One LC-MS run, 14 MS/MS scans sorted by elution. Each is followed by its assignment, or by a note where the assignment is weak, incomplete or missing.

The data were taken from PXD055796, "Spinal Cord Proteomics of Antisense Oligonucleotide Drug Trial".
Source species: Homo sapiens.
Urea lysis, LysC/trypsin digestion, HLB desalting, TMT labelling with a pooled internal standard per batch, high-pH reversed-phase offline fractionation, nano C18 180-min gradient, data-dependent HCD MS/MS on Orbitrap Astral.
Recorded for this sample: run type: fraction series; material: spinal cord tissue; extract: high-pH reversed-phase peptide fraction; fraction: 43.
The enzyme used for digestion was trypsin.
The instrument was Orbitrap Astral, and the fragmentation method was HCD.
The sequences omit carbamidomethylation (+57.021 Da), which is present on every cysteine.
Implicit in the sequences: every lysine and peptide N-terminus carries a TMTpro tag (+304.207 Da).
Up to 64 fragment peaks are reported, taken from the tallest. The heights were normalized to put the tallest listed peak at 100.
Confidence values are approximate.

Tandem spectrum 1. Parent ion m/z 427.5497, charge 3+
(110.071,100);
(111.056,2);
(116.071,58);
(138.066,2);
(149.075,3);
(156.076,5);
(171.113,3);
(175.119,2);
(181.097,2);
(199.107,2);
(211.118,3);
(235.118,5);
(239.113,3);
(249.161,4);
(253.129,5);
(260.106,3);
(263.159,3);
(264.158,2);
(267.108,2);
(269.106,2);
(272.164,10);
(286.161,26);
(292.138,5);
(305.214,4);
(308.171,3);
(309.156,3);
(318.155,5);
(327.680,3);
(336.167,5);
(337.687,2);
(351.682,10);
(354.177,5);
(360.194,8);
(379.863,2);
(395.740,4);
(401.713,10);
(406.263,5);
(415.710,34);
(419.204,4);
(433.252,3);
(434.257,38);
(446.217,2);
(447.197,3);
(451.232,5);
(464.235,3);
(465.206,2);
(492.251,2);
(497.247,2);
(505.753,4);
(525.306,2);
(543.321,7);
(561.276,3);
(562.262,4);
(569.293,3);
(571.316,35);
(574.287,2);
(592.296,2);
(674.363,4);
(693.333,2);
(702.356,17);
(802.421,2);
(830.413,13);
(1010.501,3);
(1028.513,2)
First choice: no confident match

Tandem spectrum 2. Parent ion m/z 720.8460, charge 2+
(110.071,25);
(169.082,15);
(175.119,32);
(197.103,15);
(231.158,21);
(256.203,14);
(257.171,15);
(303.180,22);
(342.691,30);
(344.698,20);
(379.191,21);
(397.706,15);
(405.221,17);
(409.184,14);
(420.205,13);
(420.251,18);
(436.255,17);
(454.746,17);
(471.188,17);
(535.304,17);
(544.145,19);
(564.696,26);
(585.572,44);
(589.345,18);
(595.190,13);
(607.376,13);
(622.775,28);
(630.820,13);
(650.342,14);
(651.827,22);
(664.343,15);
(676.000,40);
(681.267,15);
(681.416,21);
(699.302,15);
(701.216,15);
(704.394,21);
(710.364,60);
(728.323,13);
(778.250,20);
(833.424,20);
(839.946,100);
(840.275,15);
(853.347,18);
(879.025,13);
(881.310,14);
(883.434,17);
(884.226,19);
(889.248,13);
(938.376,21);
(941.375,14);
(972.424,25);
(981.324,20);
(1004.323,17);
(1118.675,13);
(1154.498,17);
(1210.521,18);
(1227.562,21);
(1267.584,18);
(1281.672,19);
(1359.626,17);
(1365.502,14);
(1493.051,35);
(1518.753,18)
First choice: unidentified

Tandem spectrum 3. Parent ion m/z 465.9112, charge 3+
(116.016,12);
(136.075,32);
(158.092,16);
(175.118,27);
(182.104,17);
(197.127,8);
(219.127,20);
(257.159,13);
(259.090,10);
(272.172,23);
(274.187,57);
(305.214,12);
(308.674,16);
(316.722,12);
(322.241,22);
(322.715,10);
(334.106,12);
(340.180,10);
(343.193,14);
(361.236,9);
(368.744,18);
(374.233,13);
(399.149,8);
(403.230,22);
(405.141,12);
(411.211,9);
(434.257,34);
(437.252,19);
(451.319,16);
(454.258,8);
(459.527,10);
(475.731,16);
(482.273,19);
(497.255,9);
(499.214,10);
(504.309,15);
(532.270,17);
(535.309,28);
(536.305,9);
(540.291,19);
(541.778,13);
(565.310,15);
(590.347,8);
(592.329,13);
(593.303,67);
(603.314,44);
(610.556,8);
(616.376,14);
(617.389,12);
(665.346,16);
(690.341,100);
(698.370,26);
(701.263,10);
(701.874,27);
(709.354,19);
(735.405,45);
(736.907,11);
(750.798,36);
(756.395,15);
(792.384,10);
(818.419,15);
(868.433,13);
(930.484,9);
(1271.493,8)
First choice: CQLSAEEVR [0.99]
Chemical formula: C51[13C]7H99N15[15N]2O20S; Error: -2.2 ppm; Species: Homo sapiens; Stretches of unproven order: C1-Q2
Fragment ions:
y1-NH3	158.092
y1	175.118
y2-NH3	257.159
y2	274.187
intact tag	305.214
y3	403.230
a1	437.252
y4	532.270
a2	565.310
b2	593.303
y5	603.314
y6	690.341

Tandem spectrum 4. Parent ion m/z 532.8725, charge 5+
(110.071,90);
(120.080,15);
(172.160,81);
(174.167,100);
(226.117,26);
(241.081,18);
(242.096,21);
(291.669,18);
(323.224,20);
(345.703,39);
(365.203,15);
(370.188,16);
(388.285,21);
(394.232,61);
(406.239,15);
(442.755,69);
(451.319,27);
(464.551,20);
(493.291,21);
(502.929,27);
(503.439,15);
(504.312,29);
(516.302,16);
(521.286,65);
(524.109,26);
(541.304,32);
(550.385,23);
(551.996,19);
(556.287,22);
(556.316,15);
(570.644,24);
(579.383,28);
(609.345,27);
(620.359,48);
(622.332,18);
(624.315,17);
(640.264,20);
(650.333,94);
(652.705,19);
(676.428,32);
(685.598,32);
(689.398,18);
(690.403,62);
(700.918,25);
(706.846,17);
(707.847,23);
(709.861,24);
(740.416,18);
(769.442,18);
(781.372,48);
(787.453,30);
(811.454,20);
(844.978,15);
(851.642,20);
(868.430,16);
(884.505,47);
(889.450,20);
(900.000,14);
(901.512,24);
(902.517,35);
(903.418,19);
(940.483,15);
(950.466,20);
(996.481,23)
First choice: SEEMEEENRIPQPPPIAHPR [0.90]
Chemical formula: C108[13C]7H183N31[15N]2O37S; Error: -3.3 ppm; Species: Homo sapiens; Stretches of unproven order: S1-E2, E7-Q12, P15-R20
Fragment ions:
imm H	110.071
y6(2+)	345.703
y7(2+)	394.232
y8(2+)	442.755
a2	493.291
b2	521.286
y14(3+)	541.304
a3	622.332
b3	650.333
y6	690.403
b4	781.372
y7	787.453
y14(2+)	811.454
y8	884.505
y16(2+)	940.483

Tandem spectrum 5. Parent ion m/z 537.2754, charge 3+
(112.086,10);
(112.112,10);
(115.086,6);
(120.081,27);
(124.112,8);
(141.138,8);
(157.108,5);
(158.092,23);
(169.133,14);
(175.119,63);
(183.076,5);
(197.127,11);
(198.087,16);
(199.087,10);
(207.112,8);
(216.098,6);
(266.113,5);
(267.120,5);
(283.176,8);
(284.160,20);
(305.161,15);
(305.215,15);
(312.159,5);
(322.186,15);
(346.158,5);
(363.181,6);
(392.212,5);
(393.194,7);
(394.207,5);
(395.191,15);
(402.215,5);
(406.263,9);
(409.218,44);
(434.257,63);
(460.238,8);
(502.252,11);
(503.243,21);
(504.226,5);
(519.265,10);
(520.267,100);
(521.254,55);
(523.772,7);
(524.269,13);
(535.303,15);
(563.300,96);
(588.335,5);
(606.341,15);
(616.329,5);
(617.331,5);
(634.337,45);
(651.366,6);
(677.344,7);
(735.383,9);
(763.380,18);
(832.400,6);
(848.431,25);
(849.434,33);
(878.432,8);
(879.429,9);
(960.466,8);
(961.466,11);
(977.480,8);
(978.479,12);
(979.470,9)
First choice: no reliable match

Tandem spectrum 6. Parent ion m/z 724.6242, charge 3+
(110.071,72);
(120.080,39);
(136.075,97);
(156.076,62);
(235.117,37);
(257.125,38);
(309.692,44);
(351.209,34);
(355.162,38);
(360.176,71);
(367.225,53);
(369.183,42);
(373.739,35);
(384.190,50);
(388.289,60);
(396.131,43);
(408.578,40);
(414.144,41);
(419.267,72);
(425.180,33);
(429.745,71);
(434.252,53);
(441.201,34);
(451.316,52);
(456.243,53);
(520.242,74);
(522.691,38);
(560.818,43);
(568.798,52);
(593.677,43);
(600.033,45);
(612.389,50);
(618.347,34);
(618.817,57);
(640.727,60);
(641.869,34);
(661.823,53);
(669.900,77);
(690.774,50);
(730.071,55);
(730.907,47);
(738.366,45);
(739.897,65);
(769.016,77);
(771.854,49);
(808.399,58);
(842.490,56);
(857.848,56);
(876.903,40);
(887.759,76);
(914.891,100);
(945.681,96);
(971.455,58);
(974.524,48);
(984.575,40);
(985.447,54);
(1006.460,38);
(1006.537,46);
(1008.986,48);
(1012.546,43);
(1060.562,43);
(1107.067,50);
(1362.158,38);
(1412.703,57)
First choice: unknown

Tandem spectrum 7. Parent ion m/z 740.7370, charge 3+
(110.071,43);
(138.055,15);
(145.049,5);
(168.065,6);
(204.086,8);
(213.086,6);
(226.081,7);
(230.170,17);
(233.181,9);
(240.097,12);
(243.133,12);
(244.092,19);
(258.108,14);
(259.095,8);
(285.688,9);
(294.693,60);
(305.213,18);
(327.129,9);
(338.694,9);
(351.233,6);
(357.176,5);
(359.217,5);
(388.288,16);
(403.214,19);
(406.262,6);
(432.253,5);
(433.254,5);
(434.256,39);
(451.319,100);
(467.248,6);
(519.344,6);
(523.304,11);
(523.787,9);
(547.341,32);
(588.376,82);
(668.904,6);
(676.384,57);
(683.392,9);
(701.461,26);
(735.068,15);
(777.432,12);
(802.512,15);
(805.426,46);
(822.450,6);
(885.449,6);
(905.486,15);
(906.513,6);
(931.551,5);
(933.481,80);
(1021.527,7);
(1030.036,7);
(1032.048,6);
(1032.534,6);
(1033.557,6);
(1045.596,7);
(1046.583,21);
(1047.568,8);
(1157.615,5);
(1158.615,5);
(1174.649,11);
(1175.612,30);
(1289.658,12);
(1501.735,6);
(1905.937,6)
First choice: ELEEQLENETLHK [0.99]
Chemical formula: C84[13C]14H160N20[15N]4O33; Error: -1.8 ppm; Species: Homo sapiens; Stretches of unproven order: none
Fragment ions:
imm H	110.071
internal-EN-H2O	226.081
internal-EQ-H2O	240.097
internal-LE	243.133
internal-EN	244.092
internal-EQ	258.108
y2(2+)	294.693
intact tag	305.213
y3(2+)	351.233
internal-LEN	357.176
a1	406.262
b1	434.256
y1	451.319
a2	519.344
y6(2+)	523.304
b2	547.341
y2	588.376
b3	676.384
y3	701.461
p-NH3(3+)	735.068
a4	777.432
y4	802.512
b4	805.426
b12(2+)	885.449
a5	905.486
y5	931.551
b5	933.481
y6	1045.596
b6	1046.583
b7-H2O	1157.615
b7-H2O iso1	1158.615
y7	1174.649
b7	1175.612
b8	1289.658
b10-H2O	1501.735

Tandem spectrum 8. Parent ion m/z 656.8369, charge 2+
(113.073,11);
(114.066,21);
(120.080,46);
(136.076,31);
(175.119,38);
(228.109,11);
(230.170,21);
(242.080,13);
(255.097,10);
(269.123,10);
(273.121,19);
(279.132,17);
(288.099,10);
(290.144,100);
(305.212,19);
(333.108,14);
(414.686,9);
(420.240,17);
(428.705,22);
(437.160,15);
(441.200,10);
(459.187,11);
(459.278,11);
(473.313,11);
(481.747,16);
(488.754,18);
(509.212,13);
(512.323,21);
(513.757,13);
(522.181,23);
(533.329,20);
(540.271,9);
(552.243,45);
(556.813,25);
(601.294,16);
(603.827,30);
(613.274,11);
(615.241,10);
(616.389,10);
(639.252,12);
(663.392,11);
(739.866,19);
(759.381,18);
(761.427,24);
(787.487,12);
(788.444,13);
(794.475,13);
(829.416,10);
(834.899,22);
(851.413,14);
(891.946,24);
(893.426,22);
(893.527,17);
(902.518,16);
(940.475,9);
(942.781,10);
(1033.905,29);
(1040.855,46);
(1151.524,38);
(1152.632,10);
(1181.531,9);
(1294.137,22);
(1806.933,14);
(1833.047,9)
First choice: DLIDFDDR [0.60]; alternatively other [0.40]
Fragment ions:
imm F	120.080
y1	175.119
y2-NH3	273.121
y2	290.144
intact tag	305.212
b1	420.240
b2	533.329
y4	552.243
b4	761.427
y7	893.426

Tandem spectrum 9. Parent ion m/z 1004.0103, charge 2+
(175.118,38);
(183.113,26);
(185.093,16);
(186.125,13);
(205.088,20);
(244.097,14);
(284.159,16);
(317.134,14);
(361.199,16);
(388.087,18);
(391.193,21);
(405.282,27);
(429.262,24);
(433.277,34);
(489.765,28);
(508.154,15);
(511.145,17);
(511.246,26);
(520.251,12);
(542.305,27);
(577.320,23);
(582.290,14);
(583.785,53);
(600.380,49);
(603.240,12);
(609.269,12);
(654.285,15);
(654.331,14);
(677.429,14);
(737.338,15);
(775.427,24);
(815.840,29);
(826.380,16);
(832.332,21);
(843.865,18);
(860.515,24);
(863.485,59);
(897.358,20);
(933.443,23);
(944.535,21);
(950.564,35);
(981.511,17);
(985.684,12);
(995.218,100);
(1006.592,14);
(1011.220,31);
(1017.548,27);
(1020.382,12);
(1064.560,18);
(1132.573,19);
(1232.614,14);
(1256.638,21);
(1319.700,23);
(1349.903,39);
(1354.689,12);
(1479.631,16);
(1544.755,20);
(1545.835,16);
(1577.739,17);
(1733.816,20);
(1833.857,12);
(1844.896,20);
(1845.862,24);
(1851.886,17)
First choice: QLNDIEDCDLNVVR [0.70]; alternatively other [0.30]
Fragment ions:
y1	175.118
a1	405.282
b1	433.277
y5	600.380
b4	775.427
b6	1017.548
b7	1132.573
b12	1733.816

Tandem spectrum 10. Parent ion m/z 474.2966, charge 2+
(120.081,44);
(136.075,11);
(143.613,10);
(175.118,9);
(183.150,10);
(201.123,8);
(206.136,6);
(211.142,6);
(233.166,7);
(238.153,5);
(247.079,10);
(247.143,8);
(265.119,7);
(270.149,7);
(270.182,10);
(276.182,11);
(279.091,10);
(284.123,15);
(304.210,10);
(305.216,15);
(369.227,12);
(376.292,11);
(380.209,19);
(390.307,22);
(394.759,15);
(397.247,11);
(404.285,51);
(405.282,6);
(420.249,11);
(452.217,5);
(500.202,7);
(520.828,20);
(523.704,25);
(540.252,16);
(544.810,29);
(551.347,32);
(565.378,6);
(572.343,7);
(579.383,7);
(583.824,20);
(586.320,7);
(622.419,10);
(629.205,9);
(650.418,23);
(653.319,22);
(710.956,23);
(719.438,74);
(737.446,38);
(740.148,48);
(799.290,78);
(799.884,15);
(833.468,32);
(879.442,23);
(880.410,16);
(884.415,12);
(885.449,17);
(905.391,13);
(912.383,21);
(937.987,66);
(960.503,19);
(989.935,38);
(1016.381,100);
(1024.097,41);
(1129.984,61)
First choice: unidentified

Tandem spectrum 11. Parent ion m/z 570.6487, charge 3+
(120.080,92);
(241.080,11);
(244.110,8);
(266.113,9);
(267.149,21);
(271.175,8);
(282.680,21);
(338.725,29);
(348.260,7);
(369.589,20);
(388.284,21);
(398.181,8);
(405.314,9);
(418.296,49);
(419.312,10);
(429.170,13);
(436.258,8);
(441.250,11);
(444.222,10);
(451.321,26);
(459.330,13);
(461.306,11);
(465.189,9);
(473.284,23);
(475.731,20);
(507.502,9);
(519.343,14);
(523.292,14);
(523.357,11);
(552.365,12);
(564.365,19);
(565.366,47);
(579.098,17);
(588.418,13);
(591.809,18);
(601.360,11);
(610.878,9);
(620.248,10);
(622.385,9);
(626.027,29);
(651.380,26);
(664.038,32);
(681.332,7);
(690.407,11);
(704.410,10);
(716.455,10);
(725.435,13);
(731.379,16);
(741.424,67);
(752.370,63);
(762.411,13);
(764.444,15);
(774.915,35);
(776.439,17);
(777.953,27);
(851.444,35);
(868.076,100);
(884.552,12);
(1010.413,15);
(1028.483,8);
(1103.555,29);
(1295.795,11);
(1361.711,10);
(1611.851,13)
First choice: MGMGAVFFNK [0.80]; alternatively other [0.20]
Fragment ions:
imm F	120.080
b1	436.258
y1	451.321
y2	565.366
b4	681.332
b5	752.370
b6	851.444

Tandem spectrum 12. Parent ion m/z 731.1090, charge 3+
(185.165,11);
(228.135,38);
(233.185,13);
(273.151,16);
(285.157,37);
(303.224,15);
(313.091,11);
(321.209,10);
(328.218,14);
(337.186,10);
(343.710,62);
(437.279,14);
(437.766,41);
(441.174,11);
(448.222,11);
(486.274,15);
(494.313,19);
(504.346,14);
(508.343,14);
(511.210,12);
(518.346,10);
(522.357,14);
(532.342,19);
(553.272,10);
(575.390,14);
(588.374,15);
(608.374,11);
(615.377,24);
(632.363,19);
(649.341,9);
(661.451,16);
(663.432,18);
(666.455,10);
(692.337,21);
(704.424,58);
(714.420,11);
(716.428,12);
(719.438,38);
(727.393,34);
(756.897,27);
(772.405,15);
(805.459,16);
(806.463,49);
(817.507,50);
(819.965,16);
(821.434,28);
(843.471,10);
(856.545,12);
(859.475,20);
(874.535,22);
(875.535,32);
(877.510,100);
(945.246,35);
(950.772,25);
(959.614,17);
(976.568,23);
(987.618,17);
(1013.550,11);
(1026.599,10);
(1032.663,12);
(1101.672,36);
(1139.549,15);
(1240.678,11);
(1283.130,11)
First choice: no peptide assigned

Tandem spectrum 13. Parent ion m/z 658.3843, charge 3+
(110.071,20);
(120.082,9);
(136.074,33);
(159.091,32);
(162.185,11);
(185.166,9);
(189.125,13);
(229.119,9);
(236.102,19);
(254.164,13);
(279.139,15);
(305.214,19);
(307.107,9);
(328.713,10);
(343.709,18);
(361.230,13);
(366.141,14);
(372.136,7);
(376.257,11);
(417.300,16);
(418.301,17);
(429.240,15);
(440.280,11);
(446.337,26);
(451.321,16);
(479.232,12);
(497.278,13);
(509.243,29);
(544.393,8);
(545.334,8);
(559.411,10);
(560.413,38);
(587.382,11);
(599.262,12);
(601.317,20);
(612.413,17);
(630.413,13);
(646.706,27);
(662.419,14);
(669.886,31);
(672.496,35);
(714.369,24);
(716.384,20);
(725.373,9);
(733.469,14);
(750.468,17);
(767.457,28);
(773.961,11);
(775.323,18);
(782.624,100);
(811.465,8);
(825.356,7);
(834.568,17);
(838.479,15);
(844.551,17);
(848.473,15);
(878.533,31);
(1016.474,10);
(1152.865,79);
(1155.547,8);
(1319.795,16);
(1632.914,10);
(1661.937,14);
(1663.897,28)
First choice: no reliable match

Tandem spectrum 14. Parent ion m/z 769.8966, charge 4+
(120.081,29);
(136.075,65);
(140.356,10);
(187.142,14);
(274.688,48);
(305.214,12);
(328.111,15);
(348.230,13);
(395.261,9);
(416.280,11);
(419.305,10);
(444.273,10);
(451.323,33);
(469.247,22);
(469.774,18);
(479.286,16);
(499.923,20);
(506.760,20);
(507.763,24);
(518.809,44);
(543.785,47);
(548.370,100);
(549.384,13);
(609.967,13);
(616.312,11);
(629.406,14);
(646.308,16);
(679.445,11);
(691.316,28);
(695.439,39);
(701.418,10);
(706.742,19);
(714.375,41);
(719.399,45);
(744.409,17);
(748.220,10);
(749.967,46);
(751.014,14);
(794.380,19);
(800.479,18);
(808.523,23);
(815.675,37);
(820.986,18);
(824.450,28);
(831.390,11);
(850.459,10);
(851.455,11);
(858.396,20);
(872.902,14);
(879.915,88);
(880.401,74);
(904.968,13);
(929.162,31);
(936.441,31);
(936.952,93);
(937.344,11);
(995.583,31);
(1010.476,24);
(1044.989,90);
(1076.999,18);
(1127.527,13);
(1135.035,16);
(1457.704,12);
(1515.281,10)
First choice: EGPLVHVACCCGNIFSYLFPK [0.99]
Chemical formula: C127[13C]14H216N30[15N]4O36S3; Error: -1.8 ppm; Species: Homo sapiens; Stretches of unproven order: E1-L4, H6-V7, A8-C11, G12-N13, F15-Y17
Fragment ions:
imm F	120.081
imm Y	136.075
y2(2+)	274.688
intact tag	305.214
y3(2+)	348.230
y1	451.323
b7(2+)	518.809
y2	548.370
y3	695.439
b4	701.418
b11(2+)	794.380
b5	800.479
y4	808.523
b13(2+)	879.915
b14(2+)	936.441
b16-NH3(2+)	1044.989
b17(2+)	1135.035